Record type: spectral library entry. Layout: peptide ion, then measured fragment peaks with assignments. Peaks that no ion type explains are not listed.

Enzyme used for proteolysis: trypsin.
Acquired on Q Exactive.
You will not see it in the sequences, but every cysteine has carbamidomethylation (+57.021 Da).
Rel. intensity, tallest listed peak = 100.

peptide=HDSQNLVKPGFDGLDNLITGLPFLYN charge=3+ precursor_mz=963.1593
215.141  5.4 internal-IT, 217.134  76.6 internal-PF-CO, 228.133  4.9 internal-NL, 245.129  100.0 internal-PF, 249.160  23.9 internal-LY-CO
253.094  32.6 b(2), 277.155  25.7 internal-LY, 279.098  28.8 y(2)-NH3, 296.125  66.5 y(2), 358.212  56.1 internal-LPF
409.209  8.7 y(3), 417.178  18.4 internal-PGFD, 468.184  5.6 b(4), 521.277  9.7 internal-PFLY, 582.226  10.3 b(5)
636.304  9.5 y(5)-NH3, 653.335  42.8 y(5), 695.316  28.3 b(6), 777.350  7.1 b(7)-NH3, 794.379  93.1 b(7)
860.901  6.6 b(16)-NH3²⁺, 869.410  23.1 b(16)²⁺, 922.473  22.4 b(8), 925.953  32.1 b(17)²⁺, 982.493  17.9 b(18)²⁺
1024.020  7.5 b(19)-H2O²⁺, 1052.537  8.8 b(20)-H2O²⁺, 1053.035  25.1 b(20)-NH3²⁺, 1061.536  36.2 b(20)²⁺, 1118.077  37.1 b(21)²⁺
Reliability: near certain, 99%

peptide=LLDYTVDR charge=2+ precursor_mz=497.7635
72.081  22.5 immonium V, 74.061  2.6 immonium T, 86.097  100.0 immonium L/I, 136.076  5.8 immonium Y, 173.128  5.4 internal-TV-CO
175.119  11.3 y(1), 199.180  38.3 a(2), 201.123  5.7 internal-TV, 227.175  12.9 b(2), 342.202  1.6 b(3)
490.257  1.9 y(4), 653.326  9.9 y(5), 768.350  32.5 y(6), 881.431  9.3 y(7)
Reliability: near certain, 99%

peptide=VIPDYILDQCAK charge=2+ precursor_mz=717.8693
129.102  18.2 y(1)-H2O, 136.076  38.4 immonium Y, 147.113  15.5 y(1), 185.092  19.8 internal-PD-CO, 185.165  100.0 a(2)
201.123  5.8 y(2)-NH3, 213.087  77.4 internal-PD, 213.159  25.7 b(2), 376.151  61.5 internal-PDY, 378.178  5.7 y(3)
506.239  17.1 y(4), 611.789  38.4 y(10)²⁺, 612.294  58.0 y(10)²⁺ 13C, 621.266  27.7 y(5), 734.352  53.2 y(6)
847.432  26.0 y(7), 1010.508  36.3 y(8), 1125.521  20.4 y(9), 1222.569  49.4 y(10)
Reliability: near certain, 99%

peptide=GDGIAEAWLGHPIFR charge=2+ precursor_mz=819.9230
120.081  17.3 immonium F, 159.089  14.4 immonium W, 175.120  14.0 y(1), 532.323  90.1 y(4), 726.405  100.0 y(6)
839.491  64.3 y(7), 1025.559  66.1 y(8), 1096.606  33.5 y(9), 1296.690  57.8 y(11)
Reliability: near certain, 99%